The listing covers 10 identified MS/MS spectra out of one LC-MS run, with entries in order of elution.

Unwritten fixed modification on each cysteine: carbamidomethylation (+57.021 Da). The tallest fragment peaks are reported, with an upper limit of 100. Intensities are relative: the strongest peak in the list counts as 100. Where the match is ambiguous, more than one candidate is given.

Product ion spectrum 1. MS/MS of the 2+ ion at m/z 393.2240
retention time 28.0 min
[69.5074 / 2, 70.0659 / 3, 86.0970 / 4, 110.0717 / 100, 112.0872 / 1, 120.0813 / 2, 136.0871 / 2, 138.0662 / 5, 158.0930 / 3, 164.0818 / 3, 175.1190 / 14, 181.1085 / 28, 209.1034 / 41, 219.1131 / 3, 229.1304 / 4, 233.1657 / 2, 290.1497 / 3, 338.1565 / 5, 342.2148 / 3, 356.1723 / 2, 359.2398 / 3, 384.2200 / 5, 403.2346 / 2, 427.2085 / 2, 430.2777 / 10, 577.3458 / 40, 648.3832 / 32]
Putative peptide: HAFALAR
Confidence: 0.99
Share of listed intensity explained: 93%
Bonds covered: 5 of 6
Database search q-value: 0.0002
Observed mass: 784.433 Da
Fragment ions: 86.0970 imm(L/I) | 110.0717 imm(H) | 112.0872 imm(R-NH3) | 120.0813 imm(F) | 158.0930 y1-NH3 | 175.1190 y1 | 181.1085 a2 | 209.1034 b2 | 219.1131 internal AF | 229.1304 y2-NH3 | 290.1497 internal AFA | 342.2148 y3-NH3 | 356.1723 b3 | 359.2398 y3 | 384.2200 precursor-H2O++ | 403.2346 internal AFAL | 427.2085 b4 | 430.2777 y4 | 577.3458 y5 | 648.3832 y6

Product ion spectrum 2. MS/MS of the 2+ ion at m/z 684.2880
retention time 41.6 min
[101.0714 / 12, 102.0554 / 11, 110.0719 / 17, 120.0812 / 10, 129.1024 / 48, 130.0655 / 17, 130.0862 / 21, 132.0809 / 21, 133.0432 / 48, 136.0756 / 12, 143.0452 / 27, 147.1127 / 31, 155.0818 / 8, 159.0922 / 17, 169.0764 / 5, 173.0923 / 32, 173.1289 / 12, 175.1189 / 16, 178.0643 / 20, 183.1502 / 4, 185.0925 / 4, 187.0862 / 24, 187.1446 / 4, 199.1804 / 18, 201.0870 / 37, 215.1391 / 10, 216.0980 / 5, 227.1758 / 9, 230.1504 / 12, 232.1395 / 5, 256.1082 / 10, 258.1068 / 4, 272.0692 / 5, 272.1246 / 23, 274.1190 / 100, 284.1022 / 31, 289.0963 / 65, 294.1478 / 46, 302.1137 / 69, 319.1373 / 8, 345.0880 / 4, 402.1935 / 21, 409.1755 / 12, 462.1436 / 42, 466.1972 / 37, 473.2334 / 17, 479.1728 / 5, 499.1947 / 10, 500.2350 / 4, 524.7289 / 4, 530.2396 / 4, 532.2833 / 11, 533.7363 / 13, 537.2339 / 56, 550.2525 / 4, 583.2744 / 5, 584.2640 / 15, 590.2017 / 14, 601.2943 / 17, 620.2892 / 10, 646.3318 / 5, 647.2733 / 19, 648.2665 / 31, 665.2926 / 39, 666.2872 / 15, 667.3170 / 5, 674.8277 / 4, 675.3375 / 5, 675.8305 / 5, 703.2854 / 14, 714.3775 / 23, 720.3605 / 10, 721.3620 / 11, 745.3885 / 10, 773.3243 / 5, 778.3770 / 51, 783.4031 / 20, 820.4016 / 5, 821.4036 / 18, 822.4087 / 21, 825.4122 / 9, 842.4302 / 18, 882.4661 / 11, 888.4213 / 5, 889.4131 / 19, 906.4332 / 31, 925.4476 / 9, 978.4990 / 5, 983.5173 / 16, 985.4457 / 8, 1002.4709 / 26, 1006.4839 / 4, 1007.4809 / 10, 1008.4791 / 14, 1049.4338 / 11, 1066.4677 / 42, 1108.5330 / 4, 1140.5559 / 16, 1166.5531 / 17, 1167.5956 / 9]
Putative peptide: DWCQIQAGDM[Oxidation]K
Confidence: 0.99
Share of listed intensity explained: 57%
Bonds covered: 9 of 10
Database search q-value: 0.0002
Observed mass: 1366.561 Da
Fragment ions: 101.0714 imm(Q) | 129.1024 y1-H2O | 130.0862 y1-NH3 | 133.0432 imm(C(cam)) | 147.1127 y1 | 159.0922 imm(W) | 230.1504 y2-CH4SO | 274.1190 a2 | 284.1022 b2-H2O | 289.0963 internal CQ | 294.1478 y2 | 302.1137 b2 | 409.1755 y3 | 462.1436 b3 | 466.1972 y4 | 473.2334 y5-CH4SO | 524.7289 y9-H2O++ | 530.2396 internal CQIQ | 533.7363 y9++ | 537.2339 y5 | 590.2017 b4 | 601.2943 y6-CH4SO | 648.2665 y6-NH3 | 665.2926 y6 | 703.2854 b5 | 714.3775 y7-CH4SO | 778.3770 y7 | 888.4213 y8-H2O | 889.4131 y8-NH3 | 906.4332 y8 | 1002.4709 y9-CH4SO | 1049.4338 y9-NH3 | 1066.4677 y9

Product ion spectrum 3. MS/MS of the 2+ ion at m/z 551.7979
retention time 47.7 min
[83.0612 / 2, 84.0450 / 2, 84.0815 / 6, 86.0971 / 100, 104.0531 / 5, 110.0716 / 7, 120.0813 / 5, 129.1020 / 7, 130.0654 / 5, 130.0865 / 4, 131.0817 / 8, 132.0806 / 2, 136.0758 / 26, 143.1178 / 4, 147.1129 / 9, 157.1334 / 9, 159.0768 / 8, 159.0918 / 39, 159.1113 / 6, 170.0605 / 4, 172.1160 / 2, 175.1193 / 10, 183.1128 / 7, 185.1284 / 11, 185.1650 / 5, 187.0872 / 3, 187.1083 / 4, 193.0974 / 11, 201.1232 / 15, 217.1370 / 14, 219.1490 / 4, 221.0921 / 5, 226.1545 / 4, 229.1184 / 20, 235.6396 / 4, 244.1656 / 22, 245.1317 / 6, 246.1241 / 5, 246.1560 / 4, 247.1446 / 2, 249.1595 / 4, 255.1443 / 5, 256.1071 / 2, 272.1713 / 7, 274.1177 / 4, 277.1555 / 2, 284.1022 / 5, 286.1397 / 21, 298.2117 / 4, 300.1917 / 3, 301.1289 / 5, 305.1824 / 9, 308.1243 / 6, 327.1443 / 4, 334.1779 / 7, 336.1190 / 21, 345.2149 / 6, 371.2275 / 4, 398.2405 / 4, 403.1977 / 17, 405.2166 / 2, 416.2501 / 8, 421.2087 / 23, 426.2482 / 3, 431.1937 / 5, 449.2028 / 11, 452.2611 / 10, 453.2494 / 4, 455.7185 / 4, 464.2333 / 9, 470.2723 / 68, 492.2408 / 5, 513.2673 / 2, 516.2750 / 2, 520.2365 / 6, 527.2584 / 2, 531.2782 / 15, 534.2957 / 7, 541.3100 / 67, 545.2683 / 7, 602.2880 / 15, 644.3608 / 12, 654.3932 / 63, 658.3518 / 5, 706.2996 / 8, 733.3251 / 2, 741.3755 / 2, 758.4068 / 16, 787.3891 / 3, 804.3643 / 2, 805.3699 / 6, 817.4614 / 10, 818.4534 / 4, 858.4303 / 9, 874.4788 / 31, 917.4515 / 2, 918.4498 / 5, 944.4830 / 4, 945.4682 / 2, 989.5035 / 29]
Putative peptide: LDGYLAPTPR
Confidence: 0.99
Share of listed intensity explained: 57%
Bonds covered: 8 of 9
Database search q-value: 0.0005
Observed mass: 1101.581 Da
Fragment ions: 86.0971 imm(L/I) | 136.0758 imm(Y) | 157.1334 internal LA-CO | 175.1193 y1 | 185.1284 internal LA | 193.0974 internal GY-CO | 201.1232 a2 | 221.0921 internal GY | 229.1184 b2 | 249.1595 internal YL-CO | 255.1443 y2-NH3 | 272.1713 y2 | 277.1555 internal YL | 286.1397 b3 | 334.1779 internal GYL | 336.1190 internal DGY | 405.2166 internal GYLA | 421.2087 a4 | 431.1937 b4-H2O | 449.2028 b4 | 452.2611 y4-H2O | 453.2494 y4-NH3 | 470.2723 y4 | 541.3100 y5 | 654.3932 y6 | 817.4614 y7 | 874.4788 y8 | 989.5035 y9
Probably mixed in: MLAEIGTPDR (2+), giving 245.1317 b2 | 545.2683 y5 | 658.3518 y6 | 787.3891 y7 | 858.4303 y8

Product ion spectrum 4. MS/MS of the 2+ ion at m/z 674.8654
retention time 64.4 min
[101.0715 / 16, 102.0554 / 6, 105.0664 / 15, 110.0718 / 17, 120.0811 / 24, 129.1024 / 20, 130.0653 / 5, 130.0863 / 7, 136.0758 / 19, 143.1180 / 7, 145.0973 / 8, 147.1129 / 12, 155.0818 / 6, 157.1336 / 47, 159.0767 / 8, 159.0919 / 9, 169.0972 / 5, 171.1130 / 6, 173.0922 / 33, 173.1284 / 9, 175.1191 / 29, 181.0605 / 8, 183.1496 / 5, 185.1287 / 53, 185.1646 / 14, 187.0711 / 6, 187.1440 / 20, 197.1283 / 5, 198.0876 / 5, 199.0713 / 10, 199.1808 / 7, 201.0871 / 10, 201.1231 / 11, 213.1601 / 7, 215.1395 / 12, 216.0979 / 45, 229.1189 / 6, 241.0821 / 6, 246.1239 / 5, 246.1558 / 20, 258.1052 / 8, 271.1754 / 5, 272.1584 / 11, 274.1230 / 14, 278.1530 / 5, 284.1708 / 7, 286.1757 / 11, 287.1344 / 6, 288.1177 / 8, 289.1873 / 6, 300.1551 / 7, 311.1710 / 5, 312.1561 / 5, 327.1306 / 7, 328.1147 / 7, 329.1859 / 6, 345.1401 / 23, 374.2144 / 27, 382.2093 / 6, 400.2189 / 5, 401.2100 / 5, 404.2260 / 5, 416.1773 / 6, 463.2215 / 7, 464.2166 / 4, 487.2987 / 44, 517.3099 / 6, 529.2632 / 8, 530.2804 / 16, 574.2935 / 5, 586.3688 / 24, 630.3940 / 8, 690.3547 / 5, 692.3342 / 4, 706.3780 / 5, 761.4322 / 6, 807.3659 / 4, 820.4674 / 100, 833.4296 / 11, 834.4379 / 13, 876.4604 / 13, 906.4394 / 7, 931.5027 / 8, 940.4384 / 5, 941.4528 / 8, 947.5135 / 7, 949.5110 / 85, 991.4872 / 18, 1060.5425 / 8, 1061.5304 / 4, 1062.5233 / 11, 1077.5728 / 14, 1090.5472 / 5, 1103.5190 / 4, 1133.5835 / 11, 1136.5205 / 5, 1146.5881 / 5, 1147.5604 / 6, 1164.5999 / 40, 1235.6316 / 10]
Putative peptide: LASQEFSVLQAR
Confidence: 0.99
Share of listed intensity explained: 57%
Bonds covered: 10 of 11
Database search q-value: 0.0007
Observed mass: 1347.716 Da
Fragment ions: 101.0715 imm(Q) | 102.0554 imm(E) | 120.0811 imm(F) | 157.1336 a2 | 159.0767 internal AS | 175.1191 y1 | 185.1287 b2 | 185.1646 internal VL-CO | 198.0876 internal SQ-H2O | 213.1601 internal VL | 216.0979 internal SQ | 246.1558 y2 | 272.1584 b3 | 287.1344 internal ASQ | 327.1306 internal SQE-H2O | 345.1401 internal SQE | 374.2144 y3 | 382.2093 b4-H2O | 400.2189 b4 | 416.1773 internal ASQE | 463.2215 internal EFSV | 487.2987 y4 | 529.2632 b5 | 530.2804 y9-H2O++ | 574.2935 y10-NH3++ | 586.3688 y5 | 820.4674 y7 | 931.5027 y8-H2O | 949.5110 y8 | 1060.5425 y9-NH3 | 1077.5728 y9 | 1146.5881 y10-H2O | 1164.5999 y10 | 1235.6316 y11

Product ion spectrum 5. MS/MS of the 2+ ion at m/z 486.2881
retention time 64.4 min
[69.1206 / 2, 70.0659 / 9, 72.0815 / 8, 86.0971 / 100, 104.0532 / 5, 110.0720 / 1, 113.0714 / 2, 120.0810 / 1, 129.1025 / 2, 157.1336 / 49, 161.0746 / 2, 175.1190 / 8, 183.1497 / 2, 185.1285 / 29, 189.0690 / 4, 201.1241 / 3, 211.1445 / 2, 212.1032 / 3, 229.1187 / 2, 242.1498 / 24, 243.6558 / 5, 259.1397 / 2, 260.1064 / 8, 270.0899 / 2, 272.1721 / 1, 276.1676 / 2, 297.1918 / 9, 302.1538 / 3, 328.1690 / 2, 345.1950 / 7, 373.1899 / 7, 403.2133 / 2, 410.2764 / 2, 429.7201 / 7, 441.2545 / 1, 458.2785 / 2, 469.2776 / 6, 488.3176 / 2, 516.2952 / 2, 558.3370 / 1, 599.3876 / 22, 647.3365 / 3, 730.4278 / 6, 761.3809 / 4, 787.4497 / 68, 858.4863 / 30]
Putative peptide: LAGMLPITR
Confidence: 0.99
Share of listed intensity explained: 86%
Bonds covered: 7 of 8
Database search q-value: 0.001
Observed mass: 970.562 Da
Fragment ions: 70.0659 imm(P) | 86.0971 imm(L/I) | 104.0532 imm(M) | 157.1336 a2 | 161.0746 internal GM-CO | 175.1190 y1 | 183.1497 internal LP-CO | 185.1285 b2 | 189.0690 internal GM | 211.1445 internal LP | 242.1498 b3 | 243.6558 y4++ | 259.1397 y2-NH3 | 260.1064 internal AGM | 276.1676 y2 | 302.1538 internal GML | 345.1950 a4 | 373.1899 b4 | 469.2776 y4-NH3 | 599.3876 y5 | 730.4278 y6 | 787.4497 y7 | 858.4863 y8

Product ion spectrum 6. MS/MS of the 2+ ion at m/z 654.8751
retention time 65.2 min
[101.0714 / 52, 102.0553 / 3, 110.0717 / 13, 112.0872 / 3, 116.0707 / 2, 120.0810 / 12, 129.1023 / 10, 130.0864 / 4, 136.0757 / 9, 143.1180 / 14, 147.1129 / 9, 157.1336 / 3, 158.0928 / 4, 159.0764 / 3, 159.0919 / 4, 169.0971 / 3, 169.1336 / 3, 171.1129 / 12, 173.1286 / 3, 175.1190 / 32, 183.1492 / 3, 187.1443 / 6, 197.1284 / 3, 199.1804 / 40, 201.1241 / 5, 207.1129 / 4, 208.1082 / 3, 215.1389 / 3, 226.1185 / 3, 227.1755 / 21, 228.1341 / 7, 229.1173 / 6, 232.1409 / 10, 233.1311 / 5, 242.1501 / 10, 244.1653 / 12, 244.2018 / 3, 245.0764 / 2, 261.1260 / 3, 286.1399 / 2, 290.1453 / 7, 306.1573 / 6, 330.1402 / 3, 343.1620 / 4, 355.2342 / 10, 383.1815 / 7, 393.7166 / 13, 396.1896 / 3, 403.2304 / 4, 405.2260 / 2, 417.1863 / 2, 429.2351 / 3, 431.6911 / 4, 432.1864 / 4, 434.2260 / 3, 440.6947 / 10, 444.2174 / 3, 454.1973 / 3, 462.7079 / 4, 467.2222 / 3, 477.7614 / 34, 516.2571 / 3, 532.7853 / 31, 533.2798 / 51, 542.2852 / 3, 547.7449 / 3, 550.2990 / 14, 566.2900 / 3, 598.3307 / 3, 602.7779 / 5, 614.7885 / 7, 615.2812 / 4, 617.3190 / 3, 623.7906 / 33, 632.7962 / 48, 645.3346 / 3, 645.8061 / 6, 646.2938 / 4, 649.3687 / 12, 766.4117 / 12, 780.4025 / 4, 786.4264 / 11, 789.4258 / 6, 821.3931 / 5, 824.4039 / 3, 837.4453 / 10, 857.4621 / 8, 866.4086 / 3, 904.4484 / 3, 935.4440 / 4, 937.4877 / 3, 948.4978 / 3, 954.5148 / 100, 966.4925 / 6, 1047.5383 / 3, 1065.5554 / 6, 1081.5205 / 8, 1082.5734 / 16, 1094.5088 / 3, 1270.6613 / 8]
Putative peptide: LLQPAHVFLDR
Confidence: 0.99
Share of listed intensity explained: 52%
Bonds covered: 10 of 10
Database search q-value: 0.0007
Observed mass: 1307.736 Da
Fragment ions: 101.0714 imm(Q) | 110.0717 imm(H) | 112.0872 imm(R-NH3) | 120.0810 imm(F) | 158.0928 y1-NH3 | 169.0971 internal PA | 175.1190 y1 | 199.1804 a2 | 201.1241 internal LD-CO | 226.1185 internal QP | 227.1755 b2 | 229.1173 internal LD | 242.1501 internal LQ | 290.1453 y2 | 306.1573 internal PAH | 355.2342 b3 | 393.7166 y6++ | 403.2304 y3 | 405.2260 internal PAHV | 429.2351 y7++ | 477.7614 y8++ | 532.7853 y9-H2O++ | 550.2990 y4 | 598.3307 y10++ | 649.3687 y5 | 786.4264 y6 | 857.4621 y7 | 937.4877 y8-NH3 | 954.5148 y8 | 1065.5554 y9-NH3 | 1082.5734 y9
Probably mixed in: GGLDEAISVYER (2+), giving 228.1341 b3 | 343.1620 b4 | 467.2222 y3 | 566.2900 y4 | 766.4117 y6 | 837.4453 y7 | 966.4925 y8 | 1081.5205 y9

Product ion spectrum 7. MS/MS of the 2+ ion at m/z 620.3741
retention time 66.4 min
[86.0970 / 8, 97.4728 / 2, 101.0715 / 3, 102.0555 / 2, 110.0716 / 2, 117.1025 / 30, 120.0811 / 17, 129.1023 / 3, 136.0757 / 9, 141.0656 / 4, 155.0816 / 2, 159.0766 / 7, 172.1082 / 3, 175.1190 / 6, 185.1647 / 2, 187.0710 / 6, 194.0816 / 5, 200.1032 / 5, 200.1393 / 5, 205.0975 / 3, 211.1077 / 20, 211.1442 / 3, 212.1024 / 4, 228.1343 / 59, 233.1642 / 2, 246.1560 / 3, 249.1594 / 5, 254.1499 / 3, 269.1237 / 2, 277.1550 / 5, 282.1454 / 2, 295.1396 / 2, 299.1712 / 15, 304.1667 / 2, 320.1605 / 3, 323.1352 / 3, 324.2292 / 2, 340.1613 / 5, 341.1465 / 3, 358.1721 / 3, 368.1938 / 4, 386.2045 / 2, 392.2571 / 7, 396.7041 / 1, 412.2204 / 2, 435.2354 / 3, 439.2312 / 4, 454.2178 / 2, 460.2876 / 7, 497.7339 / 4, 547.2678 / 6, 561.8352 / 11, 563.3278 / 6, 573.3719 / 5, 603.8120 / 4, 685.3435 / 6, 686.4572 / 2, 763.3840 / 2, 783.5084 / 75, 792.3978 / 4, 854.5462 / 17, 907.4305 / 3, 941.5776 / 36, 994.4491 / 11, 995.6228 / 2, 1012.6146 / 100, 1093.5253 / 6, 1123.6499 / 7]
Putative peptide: VQASAPLITIAR
Confidence: 0.99
Share of listed intensity explained: 70%
Bonds covered: 9 of 11
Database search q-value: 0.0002
Observed mass: 1238.734 Da
Fragment ions: 86.0970 imm(L/I) | 101.0715 imm(Q) | 141.0656 internal AS-H2O | 159.0766 internal AS | 172.1082 internal QA-CO | 175.1190 y1 | 200.1032 internal QA | 200.1393 a2 | 211.1077 b2-NH3 | 211.1442 internal PL | 228.1343 b2 | 246.1560 y2 | 282.1454 b3-NH3 | 299.1712 b3 | 324.2292 internal PLI | 358.1721 internal QASA | 368.1938 b4-H2O | 386.2045 b4 | 392.2571 y7++ | 439.2312 b5-H2O | 460.2876 y4 | 561.8352 y11-H2O++ | 573.3719 y5 | 686.4572 y6 | 783.5084 y7 | 854.5462 y8 | 941.5776 y9 | 1012.6146 y10 | 1123.6499 y11-NH3

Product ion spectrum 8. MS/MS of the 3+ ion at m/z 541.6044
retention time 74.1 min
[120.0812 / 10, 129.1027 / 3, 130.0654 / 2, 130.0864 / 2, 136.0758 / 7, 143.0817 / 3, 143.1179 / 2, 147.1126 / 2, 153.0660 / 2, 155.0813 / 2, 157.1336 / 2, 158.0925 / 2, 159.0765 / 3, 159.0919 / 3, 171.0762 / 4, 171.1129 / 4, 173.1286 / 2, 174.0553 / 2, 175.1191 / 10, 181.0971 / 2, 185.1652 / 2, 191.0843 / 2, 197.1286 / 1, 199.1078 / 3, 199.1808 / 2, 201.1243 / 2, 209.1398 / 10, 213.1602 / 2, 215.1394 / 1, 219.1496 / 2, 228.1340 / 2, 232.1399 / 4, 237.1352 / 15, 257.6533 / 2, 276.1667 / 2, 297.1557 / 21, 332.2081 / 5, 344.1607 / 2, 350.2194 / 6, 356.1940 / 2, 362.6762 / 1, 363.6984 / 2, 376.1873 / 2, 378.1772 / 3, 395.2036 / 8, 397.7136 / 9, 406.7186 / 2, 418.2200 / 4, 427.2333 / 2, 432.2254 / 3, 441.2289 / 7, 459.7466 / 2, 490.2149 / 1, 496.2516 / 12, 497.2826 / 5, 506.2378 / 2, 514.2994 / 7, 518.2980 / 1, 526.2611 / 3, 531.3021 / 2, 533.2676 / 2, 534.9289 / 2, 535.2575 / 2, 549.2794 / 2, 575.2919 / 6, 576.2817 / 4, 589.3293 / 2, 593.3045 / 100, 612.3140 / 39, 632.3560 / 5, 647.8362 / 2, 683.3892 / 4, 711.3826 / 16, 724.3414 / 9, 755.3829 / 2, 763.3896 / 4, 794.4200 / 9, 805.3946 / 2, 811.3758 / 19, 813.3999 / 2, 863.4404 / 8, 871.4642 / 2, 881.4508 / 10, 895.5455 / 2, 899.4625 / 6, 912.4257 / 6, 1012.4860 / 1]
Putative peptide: HVLFDVTSMPTYGR
Confidence: 0.99
Share of listed intensity explained: 78%
Bonds covered: 12 of 13
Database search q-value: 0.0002
Observed mass: 1621.791 Da
Fragment ions: 120.0812 imm(F) | 136.0758 imm(Y) | 158.0925 y1-NH3 | 171.1129 internal PT-CO | 173.1286 internal VT-CO | 175.1191 y1 | 181.0971 internal PT-H2O | 185.1652 internal VL-CO | 199.1078 internal PT | 201.1243 internal VT | 209.1398 a2 | 213.1602 internal VL | 232.1399 y2 | 237.1352 b2 | 297.1557 y5++ | 332.2081 b3-H2O | 350.2194 b3 | 356.1940 b6++ | 362.6762 y6++ | 376.1873 internal LFD | 378.1772 y3-NH3 | 395.2036 y3 | 397.7136 b7-H2O++ | 406.7186 b7++ | 441.2289 b8-H2O++ | 496.2516 y4 | 497.2826 b4 | 575.2919 y5-H2O | 576.2817 y5-NH3 | 593.3045 y5 | 612.3140 b5 | 683.3892 a6 | 711.3826 b6 | 724.3414 y6 | 794.4200 b7-H2O | 811.3758 y7 | 871.4642 a8 | 881.4508 b8-H2O | 899.4625 b8 | 912.4257 y8 | 1012.4860 b9-H2O

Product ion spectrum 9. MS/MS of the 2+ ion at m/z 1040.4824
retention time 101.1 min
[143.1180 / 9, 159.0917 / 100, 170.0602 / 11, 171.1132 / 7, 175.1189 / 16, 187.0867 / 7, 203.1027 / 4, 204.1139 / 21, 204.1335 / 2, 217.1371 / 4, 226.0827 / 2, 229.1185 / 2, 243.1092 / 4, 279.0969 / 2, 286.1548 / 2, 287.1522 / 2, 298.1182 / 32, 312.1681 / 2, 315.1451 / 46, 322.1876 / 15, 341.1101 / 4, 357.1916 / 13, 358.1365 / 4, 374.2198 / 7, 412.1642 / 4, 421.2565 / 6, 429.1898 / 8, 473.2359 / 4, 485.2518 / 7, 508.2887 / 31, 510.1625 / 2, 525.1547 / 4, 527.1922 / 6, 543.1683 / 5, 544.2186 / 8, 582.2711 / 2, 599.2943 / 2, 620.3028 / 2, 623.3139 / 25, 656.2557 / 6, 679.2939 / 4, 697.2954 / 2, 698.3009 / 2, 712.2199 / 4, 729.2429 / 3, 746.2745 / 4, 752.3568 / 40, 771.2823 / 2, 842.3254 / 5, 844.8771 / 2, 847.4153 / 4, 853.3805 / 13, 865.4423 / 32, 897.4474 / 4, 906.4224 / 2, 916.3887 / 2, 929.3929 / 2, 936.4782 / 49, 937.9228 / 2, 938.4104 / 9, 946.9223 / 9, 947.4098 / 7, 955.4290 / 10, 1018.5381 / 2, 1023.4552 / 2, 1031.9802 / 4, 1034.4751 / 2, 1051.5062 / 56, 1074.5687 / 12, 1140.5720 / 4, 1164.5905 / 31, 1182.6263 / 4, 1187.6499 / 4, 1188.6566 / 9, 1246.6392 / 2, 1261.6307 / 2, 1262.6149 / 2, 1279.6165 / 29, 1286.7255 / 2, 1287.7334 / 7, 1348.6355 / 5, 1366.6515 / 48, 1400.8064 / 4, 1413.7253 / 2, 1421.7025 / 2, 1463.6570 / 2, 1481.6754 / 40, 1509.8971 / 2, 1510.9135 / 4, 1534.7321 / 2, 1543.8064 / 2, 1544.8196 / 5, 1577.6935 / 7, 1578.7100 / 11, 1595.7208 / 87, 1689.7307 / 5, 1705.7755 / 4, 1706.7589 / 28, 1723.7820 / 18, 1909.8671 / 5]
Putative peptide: AVWQNDSDLDALEDSVFR
Confidence: 0.99
Share of listed intensity explained: 74%
Bonds covered: 16 of 17
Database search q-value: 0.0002
Observed mass: 2078.950 Da
Fragment ions: 143.1180 a2 | 159.0917 imm(W) | 171.1132 b2 | 175.1189 y1 | 229.1185 internal DL | 243.1092 internal QN | 286.1548 internal VW | 287.1522 internal WQ-CO | 315.1451 internal WQ | 322.1876 y2 | 357.1916 b3 | 358.1365 internal QND | 421.2565 y3 | 429.1898 internal WQN | 485.2518 b4 | 508.2887 y4 | 544.2186 internal WQND | 582.2711 b5-NH3 | 599.2943 b5 | 623.3139 y5 | 697.2954 b6-NH3 | 752.3568 y6 | 853.3805 y15-H2O++ | 865.4423 y7 | 916.3887 b8 | 936.4782 y8 | 946.9223 y16-NH3++ | 955.4290 y16++ | 1031.9802 precursor-NH3++ | 1034.4751 y9-NH3 | 1051.5062 y9 | 1164.5905 y10 | 1279.6165 y11 | 1348.6355 y12-H2O | 1366.6515 y12 | 1463.6570 y13-H2O | 1481.6754 y13 | 1595.7208 y14 | 1705.7755 y15-H2O | 1706.7589 y15-NH3 | 1723.7820 y15 | 1909.8671 y16

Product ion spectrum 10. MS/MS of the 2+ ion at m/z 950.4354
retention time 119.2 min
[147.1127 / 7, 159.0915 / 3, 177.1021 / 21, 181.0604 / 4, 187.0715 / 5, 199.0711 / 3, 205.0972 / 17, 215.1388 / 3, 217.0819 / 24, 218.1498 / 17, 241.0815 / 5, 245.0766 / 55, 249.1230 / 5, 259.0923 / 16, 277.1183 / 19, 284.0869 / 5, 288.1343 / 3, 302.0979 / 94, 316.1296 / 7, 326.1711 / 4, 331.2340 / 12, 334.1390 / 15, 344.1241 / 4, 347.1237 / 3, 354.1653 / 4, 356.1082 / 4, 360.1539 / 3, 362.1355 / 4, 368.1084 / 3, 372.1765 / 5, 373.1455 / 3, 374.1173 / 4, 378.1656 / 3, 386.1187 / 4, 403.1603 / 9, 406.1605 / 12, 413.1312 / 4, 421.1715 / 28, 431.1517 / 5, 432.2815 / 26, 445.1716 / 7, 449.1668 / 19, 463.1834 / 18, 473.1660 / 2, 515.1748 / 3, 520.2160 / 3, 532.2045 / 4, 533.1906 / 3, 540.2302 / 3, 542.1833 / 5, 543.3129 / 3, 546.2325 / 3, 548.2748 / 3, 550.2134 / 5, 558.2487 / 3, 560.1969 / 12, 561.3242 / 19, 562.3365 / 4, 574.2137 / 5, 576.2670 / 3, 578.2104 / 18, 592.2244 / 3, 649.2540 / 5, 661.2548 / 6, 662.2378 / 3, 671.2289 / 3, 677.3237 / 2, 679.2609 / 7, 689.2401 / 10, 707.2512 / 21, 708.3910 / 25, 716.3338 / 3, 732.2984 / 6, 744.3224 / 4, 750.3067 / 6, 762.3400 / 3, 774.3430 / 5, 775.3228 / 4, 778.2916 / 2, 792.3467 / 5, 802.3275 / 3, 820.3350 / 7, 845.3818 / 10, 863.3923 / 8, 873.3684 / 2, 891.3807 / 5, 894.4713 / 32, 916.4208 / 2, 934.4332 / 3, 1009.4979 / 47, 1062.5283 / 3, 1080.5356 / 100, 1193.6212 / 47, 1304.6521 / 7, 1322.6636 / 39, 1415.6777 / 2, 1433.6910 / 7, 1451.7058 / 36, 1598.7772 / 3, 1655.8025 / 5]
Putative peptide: DEGFEEIADWFETLAK
Confidence: 0.99
Share of listed intensity explained: 83%
Bonds covered: 14 of 15
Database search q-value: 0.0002
Observed mass: 1898.856 Da
Fragment ions: 147.1127 y1 | 159.0915 imm(W) | 177.1021 internal GF-CO | 187.0715 internal EG | 205.0972 internal GF | 215.1388 internal TL | 217.0819 a2 | 218.1498 y2 | 241.0815 internal EE-H2O | 245.0766 b2 | 249.1230 internal FE-CO | 259.0923 internal EE | 277.1183 internal FE | 284.0869 b3-H2O | 302.0979 b3 | 316.1296 internal EGF-H2O | 331.2340 y3 | 334.1390 internal EGF | 354.1653 internal EEI-H2O | 360.1539 internal FET-H2O | 372.1765 internal EEI | 378.1656 internal FET | 406.1605 internal FEE | 421.1715 a4 | 431.1517 b4-H2O | 432.2815 y4 | 449.1668 b4 | 463.1834 internal EGFE | 520.2160 internal ADWF | 543.3129 y5-H2O | 550.2134 a5 | 560.1969 b5-H2O | 561.3242 y5 | 578.2104 b5 | 679.2609 a6 | 689.2401 b6-H2O | 707.2512 b6 | 708.3910 y6 | 802.3275 b7-H2O | 820.3350 b7 | 873.3684 b8-H2O | 891.3807 b8 | 894.4713 y7 | 1009.4979 y8 | 1062.5283 y9-H2O | 1080.5356 y9 | 1193.6212 y10 | 1304.6521 y11-H2O | 1322.6636 y11 | 1433.6910 y12-H2O | 1451.7058 y12 | 1598.7772 y13 | 1655.8025 y14

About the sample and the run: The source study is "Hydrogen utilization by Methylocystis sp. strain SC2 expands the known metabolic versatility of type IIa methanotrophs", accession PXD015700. Source organism: Methylocystis hydrogenophila. Recorded for this sample: strain: SC2; material: cells. Protein cleavage by trypsin. The instrument in this experiment was Q Exactive.